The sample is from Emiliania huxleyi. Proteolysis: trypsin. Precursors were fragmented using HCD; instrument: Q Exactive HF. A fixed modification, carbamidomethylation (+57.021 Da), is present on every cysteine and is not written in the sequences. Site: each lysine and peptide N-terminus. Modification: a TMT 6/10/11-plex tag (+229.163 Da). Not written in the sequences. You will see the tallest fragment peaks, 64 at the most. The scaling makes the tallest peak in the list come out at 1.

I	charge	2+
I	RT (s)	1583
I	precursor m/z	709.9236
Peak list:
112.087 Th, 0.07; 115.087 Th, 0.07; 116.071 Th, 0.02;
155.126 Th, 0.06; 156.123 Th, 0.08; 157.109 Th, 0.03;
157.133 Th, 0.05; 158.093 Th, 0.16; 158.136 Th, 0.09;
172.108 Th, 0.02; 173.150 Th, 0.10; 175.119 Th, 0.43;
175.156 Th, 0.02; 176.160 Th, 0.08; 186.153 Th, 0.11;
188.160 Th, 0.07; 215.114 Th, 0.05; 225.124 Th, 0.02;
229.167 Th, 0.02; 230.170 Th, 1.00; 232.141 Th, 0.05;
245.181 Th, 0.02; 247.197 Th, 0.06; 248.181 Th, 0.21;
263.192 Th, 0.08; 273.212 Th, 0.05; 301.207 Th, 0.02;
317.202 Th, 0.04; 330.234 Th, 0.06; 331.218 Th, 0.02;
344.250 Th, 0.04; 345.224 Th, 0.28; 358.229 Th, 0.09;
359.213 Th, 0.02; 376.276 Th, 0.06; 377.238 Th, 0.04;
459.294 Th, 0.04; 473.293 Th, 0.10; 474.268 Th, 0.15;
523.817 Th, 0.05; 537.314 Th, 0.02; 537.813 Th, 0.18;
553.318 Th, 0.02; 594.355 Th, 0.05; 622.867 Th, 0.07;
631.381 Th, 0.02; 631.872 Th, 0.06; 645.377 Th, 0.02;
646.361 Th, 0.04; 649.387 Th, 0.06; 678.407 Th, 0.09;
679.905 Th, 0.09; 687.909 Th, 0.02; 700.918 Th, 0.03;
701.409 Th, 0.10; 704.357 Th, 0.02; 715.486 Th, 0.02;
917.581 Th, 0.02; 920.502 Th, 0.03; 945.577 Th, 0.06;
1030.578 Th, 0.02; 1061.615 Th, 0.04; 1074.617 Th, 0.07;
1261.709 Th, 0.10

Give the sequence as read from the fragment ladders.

From precursor m/z 709.9236 and charge 2+, the neutral mass comes to 1417.833 Da.

y ladder as read from the C-terminus, with water plus a proton (19.018) as the base:
y1 175.119: +156.101 = R
y2 232.141: +57.022 = G
y3 345.224: +113.083 = L/I
y4 474.268: +129.044 = E
y6 704.357: +230.089 = a gap, perhaps E + T, or M + V
y7 1061.615: +357.258 = K(+229.16)
Last y -> MH+ (whole peptide): 357.22 = Q with the terminal +229.16

b series, read from the N-terminus, starting from a proton (1.007):
b1 358.229: +357.222 = Q with the terminal +229.16
b2 715.486: +357.257 = K(+229.16)
b4 945.577: +230.091 = a gap, perhaps E + T, or M + V
b5 1074.617: +129.040 = E
Difference between MH+ less water and the last b ion: 326.21 = an open gap

Sequence with mass gaps: QK(230.091 Da)ELGR. Any L could be I.

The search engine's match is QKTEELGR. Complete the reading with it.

TE weighs 230.090, for the gap of 230.091.
The peptide's calculated mass is 1417.829 Da.

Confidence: 99%
Peak annotations: 112.087: imm(R-17), 157.109: y1-18, 158.093: y1-17, 175.119: y1, 215.114: y2-17, 230.170: whole tag, 232.141: y2, 330.234: a1, 345.224: y3, 358.229: b1, 473.293: b4^2, 474.268: y4, 537.813: b5^2, 594.355: b6^2, 622.867: b7^2, 700.918: precursor-18^2, 701.409: precursor-17^2, 704.357: y6, 715.486: b2, 917.581: a4, 945.577: b4, 1061.615: y7, 1074.617: b5